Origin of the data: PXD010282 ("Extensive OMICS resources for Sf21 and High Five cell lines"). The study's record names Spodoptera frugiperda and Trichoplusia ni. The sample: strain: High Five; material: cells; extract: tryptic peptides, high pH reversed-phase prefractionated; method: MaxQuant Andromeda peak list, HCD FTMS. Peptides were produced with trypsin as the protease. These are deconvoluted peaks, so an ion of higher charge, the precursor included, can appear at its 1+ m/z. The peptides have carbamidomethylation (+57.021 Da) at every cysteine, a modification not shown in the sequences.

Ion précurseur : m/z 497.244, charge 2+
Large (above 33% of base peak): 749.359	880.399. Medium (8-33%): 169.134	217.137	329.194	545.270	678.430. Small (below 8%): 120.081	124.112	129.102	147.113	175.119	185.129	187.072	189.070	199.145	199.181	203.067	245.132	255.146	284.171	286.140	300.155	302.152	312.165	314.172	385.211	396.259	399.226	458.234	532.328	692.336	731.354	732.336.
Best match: IMGFSEGPR
Confidence: 99%
Could also be: nothing close
Mods: none; Monoisotopic mass: 992.4750 Da; Intensity explained: 77%; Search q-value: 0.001; Protein match: HECT-type E3 ubiquitin transferase (LOC113492745, A0A7E5VD20); Protein positions: 1836-1844; Organism: Trichoplusia ni; Stretches of unproven order: G7-P8
Explained peaks: Imm-F (120.081), y1 (175.119), int(EG) (187.072), int(MG) (189.070), a2 (217.137), b2 (245.132), y2-NH3 (255.146), b3 (302.152), y3-NH3 (312.165), y3 (329.194), y4 (458.234), y5 (545.270), y6 (692.336), y7-H2O (731.354), y7-NH3 (732.336), y7 (749.359), y8 (880.399)